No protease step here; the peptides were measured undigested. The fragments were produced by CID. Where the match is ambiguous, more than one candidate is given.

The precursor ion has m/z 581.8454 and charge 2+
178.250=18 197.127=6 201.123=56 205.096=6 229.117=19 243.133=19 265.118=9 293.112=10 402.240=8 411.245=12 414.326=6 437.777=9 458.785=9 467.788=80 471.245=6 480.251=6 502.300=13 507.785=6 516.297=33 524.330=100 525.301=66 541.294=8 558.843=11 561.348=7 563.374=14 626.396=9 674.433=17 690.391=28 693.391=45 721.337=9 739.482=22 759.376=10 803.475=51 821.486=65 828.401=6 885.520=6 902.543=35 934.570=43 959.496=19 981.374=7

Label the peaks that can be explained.
y5 = 693.391, y6 = 821.486, y6 2+ = 411.245, y7 = 934.570, y7 2+ = 467.788, y8 2+ = 524.330, b2 = 229.117, b5 = 626.396, b6 = 739.482, b7 = 902.543, b8 2+ = 516.297, y2-H2O = 243.133, y6-H2O = 803.475, y6-H2O 2+ = 402.240, y7-H2O 2+ = 458.785, b7-NH3 = 885.520, b8-NH3 2+ = 507.785, a2 = 201.123, YE-CO internal = 265.118, YE internal = 293.112, KRLY internal = 561.348

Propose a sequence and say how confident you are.
DILKRLYEL
Conf.: 99%

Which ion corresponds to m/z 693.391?
The peak at m/z 693.391 is assigned to y5, which represents the last 5 residues (RLYEL), charge 1+.

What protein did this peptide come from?
Aminoacyl tRNA synthase complex-interacting multifunctional protein 2 (AIMP2, Q13155), residues 61 to 69.

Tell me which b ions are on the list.
b2, b5, b6, b7 and b8.

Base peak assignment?
The peak at m/z 524.330 is y8 2+: the last 8 residues (ILKRLYEL), charge 2+.